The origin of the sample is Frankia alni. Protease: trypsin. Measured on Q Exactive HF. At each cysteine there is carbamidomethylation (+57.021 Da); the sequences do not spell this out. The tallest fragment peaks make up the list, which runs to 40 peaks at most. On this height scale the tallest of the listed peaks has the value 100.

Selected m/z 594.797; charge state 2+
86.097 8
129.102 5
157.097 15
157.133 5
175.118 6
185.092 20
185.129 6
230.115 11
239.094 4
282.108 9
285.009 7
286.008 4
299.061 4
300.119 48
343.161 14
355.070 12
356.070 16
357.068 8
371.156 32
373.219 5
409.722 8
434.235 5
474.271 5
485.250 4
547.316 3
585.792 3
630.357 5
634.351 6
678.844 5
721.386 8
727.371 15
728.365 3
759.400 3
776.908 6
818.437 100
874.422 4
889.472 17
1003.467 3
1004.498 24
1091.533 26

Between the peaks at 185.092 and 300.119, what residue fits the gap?
They sit 115.027 apart, and that matches aspartate (D) (residue mass 115.027).

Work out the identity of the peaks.
86.097 immonium L/I
157.097 a2
157.133 internal LA-CO
175.118 y1
185.092 b2
185.129 internal LA
282.108 b3-H2O
300.119 b3
343.161 a4
371.156 b4
409.722 y8++
434.235 y4
547.316 y5
585.792 precursor-H2O++
634.351 y6
721.386 y7
818.437 y8
889.472 y9
1004.498 y10
1091.533 y11

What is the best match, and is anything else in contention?
PSDAPSSLASTR
Assignment confidence: firm

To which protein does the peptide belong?
Elongation factor G (fusA, Q0RRS4), residues 2 to 13.

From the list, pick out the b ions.
b2, b3 and b4.